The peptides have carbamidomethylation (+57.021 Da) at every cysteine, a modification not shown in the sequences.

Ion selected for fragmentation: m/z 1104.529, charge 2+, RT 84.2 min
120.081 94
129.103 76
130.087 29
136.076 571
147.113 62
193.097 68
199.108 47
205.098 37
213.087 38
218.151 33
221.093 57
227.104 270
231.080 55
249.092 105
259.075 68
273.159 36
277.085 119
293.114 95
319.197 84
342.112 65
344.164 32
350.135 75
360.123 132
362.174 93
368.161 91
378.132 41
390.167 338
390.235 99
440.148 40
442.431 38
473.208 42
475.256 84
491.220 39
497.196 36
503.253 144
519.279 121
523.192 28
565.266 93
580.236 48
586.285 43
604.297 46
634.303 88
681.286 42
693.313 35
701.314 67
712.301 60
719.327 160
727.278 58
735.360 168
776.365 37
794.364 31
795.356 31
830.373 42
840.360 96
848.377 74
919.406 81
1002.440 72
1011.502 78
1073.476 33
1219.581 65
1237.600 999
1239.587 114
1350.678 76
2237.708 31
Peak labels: y_1 = 147.113 | y_2 = 218.151 | y_3 = 319.197 | y_4 = 390.235 | y_5 = 519.279 | y_6 = 634.303 | y_7 = 735.360 | y_9 = 1011.502 | y_11 = 1237.600 | y_12 = 1350.678 | b_2 = 205.098 | b_3 = 368.161 | b_4 = 497.196 | y_1-H2O = 129.103 | y_1-NH3 = 130.087 | y_11-H2O = 1219.581 | b_6-CH4SO = 681.286 | b_6-H2O = 727.278 | b_7-H2O = 840.360 | GY-CO internal = 193.097 | PE-CO internal = 199.108 | GY internal = 221.093 | PE internal = 227.104 | M(+15.99)T-H2O internal = 231.080 | M(+15.99)T internal = 249.092 | EM(+15.99)-H2O internal = 259.075 | EM(+15.99) internal = 277.085 | YE internal = 293.114 | M(+15.99)TL-H2O internal = 344.164 | GYE internal = 350.135 | EM(+15.99)T-H2O internal = 360.123 | M(+15.99)TL internal = 362.174 | EM(+15.99)T internal = 378.132 | PEY internal = 390.167 | YEM(+15.99) internal = 440.148 | M(+15.99)TLI internal = 475.256 | EM(+15.99)TL internal = 491.220 | IPEY internal = 503.253 | PEYLT internal = 604.297 | PEYLTD internal = 719.327 | F immonium = 120.081 | Y immonium = 136.076
ID: FGYEM(+15.99)TLIPEYLTDEATAK [very high]
Modifications: oxidation on M5; Explained intensity: 82%; Backbone bonds with an ion: 13 of 18; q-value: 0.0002; Measured neutral mass: 2207.043 Da; Stretches of unproven order: F1-G2, M5-L7, P9-E10, Y11-L12

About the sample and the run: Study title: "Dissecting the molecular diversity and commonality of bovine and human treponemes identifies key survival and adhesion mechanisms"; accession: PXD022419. Sample conditions: organism: Treponema sp. T19; material: cell pellet. Protease: trypsin. Tandem mass spectra were obtained on Q Exactive.